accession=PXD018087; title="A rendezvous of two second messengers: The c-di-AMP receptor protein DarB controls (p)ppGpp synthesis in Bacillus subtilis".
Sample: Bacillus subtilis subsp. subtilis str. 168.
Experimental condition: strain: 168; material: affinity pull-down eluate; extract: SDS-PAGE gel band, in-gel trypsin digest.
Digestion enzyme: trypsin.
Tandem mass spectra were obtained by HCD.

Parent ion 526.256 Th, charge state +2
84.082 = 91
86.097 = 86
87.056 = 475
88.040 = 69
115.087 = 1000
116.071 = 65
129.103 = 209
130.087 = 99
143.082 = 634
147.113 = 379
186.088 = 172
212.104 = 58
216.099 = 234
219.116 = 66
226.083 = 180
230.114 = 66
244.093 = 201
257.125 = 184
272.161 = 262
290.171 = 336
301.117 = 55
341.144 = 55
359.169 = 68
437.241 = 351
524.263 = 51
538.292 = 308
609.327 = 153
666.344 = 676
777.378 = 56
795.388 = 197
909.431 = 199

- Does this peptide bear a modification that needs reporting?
  The answer is yes: methylation on E9.

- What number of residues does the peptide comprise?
  10 amino acid residues.

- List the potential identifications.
  - AANEGATFE[Methyl]K | 90%

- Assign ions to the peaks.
  115.09	a_2+
666.34	y_6+
143.08	b_2+
87.06	imm. N
147.11	y_1+
437.24	y_3+
290.17	y_2+
538.29	y_4+
272.16	y_2-H2O+
216.10	internal NE-CO
129.10	y_1-H2O+
244.09	internal NE
909.43	y_8+
795.39	y_7+
257.13	b_3+
226.08	internal NE-H2O
186.09	internal AN
609.33	y_5+
130.09	y_1-NH3+
84.08	imm. K-NH3
230.11	internal GAT
212.10	internal GAT-H2O
777.38	y_7-H2O+
301.12	internal NEG

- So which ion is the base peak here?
  The ion at m/z 115.087 is a_2+, corresponding to the first 2 residues (AA), charge 1+, minus CO.

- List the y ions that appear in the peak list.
  y1, y2, y3, y4, y5, y6, y7 and y8.